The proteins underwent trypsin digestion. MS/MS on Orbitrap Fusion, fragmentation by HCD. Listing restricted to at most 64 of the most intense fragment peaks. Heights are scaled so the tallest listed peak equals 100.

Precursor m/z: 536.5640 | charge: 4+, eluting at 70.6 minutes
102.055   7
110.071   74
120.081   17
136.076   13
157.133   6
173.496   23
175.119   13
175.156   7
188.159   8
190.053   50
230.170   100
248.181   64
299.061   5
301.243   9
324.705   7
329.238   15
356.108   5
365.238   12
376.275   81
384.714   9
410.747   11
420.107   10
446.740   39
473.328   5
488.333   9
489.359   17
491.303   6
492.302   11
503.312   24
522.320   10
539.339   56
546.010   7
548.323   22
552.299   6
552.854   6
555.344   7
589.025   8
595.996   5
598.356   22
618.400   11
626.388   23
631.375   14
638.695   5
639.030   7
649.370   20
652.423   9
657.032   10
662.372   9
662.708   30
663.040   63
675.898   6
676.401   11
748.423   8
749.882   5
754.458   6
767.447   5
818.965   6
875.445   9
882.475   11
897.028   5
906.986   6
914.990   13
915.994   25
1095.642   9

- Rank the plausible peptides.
  (tmt)-VYREDFEK(tmt)EIK(tmt) - 99%

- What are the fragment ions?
  376.28: y1 +K(tmt), 489.36: y2 +I, 618.40: y3 +E, 488.33: y4 2+ +K(tmt), 552.85: y5 2+ +E, 626.39: y6 2+ +F, 748.42: y8 2+ +ED, 329.24: b1 +(tmt)-V, 492.30: b2 +Y, 324.71: b3 2+ +R, 446.74: b5 2+ +ED, 552.30: b9 3+, 631.38: b3-NH3, 875.45: b5-NH3, 301.24: a1, 102.06: immonium E, 120.08: immonium F, 136.08: immonium Y, 230.17: intact tag

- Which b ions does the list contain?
  b1, b2, b3, b5 and b9.

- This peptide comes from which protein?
  Nebulette (NEBL, A0A8D1UAW1), residues 373 to 383 (shared; other genes: 18).